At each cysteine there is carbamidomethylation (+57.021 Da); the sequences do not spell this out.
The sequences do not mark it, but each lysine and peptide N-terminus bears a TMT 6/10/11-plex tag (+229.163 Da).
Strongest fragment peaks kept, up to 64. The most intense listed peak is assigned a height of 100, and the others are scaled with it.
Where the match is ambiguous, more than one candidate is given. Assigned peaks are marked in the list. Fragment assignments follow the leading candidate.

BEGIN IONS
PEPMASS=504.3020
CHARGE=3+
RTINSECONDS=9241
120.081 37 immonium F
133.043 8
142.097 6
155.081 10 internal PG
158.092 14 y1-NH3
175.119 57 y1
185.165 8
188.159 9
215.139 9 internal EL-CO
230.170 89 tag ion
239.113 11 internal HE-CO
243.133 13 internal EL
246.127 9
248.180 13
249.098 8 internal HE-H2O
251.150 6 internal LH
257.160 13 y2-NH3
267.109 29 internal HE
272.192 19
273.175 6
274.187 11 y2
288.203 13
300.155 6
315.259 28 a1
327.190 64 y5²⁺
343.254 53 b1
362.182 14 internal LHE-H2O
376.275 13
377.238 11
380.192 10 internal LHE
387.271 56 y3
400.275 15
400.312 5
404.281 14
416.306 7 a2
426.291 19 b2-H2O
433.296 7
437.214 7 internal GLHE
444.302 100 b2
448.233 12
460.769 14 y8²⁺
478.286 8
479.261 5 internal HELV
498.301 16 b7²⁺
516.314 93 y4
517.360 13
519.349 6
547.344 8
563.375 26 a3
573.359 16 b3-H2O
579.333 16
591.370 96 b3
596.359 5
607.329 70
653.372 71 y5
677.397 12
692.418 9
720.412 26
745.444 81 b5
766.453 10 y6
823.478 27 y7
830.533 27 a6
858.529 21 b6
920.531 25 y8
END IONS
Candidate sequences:
1. ITFPGLHELVR - 0.99
Modified residues: only the fixed ones | Elemental formula: C68[13C]4H116N17[15N]O17 | Mass error: -1.9 ppm | Intensity explained: 78% | Protein's organism: Homo sapiens | Measured neutral mass: 1509.884 Da | Stretches of unproven order: none

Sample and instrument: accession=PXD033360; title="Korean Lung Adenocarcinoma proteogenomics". Sample: Homo sapiens. Conditions of this sample: material: lung tissue; clinical group: never-smoker lung adenocarcinoma without EGFR or ALK alteration; extract: tryptic peptides, high-pH reversed-phase fraction, global proteome; fraction: 24. Digest: trypsin. Instrument: Q Exactive, HCD.